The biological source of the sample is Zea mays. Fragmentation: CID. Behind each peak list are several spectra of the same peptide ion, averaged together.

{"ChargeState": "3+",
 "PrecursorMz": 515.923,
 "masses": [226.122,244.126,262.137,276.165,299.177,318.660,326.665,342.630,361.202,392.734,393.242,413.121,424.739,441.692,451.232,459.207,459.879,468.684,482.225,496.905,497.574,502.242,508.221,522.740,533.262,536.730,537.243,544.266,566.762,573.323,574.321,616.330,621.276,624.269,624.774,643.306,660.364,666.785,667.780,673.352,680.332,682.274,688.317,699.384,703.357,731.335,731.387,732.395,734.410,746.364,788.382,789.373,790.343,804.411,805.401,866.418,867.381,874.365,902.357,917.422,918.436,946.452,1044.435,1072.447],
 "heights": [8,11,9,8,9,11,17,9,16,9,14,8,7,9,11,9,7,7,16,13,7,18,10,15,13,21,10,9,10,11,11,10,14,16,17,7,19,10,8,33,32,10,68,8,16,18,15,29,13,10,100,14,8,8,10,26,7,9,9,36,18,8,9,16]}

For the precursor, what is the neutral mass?
First m/z − 1.00728, then × 3: 1544.747 Da.

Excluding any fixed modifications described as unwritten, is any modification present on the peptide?
None.

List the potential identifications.
GIKDEHGDGYLVDK
Reliability: secure, 99%

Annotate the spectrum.
244.126 = y_2-H2O+; 262.137 = y_2+; 361.202 = y_3+; 496.905 = y_13+++; 502.242 = y_9++; 536.730 = b_10++; 566.762 = y_10++; 624.269 = y_11++; 624.774 = y_11++ isotope; 680.332 = b_6+; 688.317 = y_12++; 866.418 = y_8+; 1072.447 = b_10+